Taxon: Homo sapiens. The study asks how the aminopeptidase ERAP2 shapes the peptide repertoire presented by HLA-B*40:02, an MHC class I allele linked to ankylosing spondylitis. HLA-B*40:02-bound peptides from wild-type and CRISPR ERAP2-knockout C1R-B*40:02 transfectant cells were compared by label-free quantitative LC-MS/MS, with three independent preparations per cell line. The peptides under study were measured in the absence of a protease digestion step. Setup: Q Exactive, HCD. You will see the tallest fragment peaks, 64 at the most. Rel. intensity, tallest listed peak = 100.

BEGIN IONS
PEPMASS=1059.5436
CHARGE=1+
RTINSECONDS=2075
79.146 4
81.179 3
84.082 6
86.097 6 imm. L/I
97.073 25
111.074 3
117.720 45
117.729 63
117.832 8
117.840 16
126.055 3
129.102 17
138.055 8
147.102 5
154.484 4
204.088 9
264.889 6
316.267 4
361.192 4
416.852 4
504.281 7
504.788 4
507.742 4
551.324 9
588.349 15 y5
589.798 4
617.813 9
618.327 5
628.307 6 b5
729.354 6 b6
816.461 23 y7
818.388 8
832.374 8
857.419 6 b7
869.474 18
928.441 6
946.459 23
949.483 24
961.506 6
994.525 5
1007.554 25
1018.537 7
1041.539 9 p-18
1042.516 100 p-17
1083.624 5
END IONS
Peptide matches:
1) NEVERTQAL | confident, 99%
Modified residues: none
Formula: C43H74N14O17
Theoretical neutral mass: 1058.5356 Da
Precursor mass error: +0.6 ppm
Matched intensity: 29%
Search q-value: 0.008
Taxon: Homo sapiens
Neutral mass: 1058.536 Da